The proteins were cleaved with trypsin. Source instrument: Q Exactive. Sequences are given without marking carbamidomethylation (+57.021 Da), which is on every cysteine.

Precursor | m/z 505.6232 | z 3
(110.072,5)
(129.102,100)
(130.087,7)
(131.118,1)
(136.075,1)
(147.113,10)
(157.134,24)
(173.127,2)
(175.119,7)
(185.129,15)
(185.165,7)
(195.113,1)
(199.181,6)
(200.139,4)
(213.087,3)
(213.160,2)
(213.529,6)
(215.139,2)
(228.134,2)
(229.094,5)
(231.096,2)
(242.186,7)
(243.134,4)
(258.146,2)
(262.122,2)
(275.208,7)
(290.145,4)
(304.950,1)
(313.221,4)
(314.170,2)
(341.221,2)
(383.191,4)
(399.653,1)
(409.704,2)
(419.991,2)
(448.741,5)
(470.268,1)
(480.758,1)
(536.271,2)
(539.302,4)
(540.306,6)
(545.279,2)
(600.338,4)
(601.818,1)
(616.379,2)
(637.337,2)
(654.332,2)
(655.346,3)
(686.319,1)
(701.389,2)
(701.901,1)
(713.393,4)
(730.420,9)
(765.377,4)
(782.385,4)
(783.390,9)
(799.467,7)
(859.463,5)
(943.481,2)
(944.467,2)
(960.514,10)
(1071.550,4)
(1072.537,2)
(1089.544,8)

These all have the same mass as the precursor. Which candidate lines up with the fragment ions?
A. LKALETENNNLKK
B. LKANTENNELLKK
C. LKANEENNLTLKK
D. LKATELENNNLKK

A = LKALETENNNLKK. Number of matched b and y ions: 14 for A, 7 for B, 7 for C and 10 for D.

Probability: 99%
Labelled peaks: [(129.10, "y1-H2O"), (130.09, "y1-NH3"), (147.11, "y1"), (242.19, "b2"), (275.21, "y2"), (313.22, "b3"), (314.17, "int. ALE"), (470.27, "int. NNLK"), (480.76, "y8^2"), (536.27, "y9-H2O^2"), (545.28, "y9^2"), (601.82, "y10^2"), (616.38, "y5"), (637.34, "y11^2"), (701.39, "y12^2"), (713.39, "y6-NH3"), (730.42, "y6"), (859.46, "y7"), (943.48, "y8-NH3"), (960.51, "y8"), (1071.55, "y9-H2O"), (1072.54, "y9-NH3"), (1089.54, "y9")]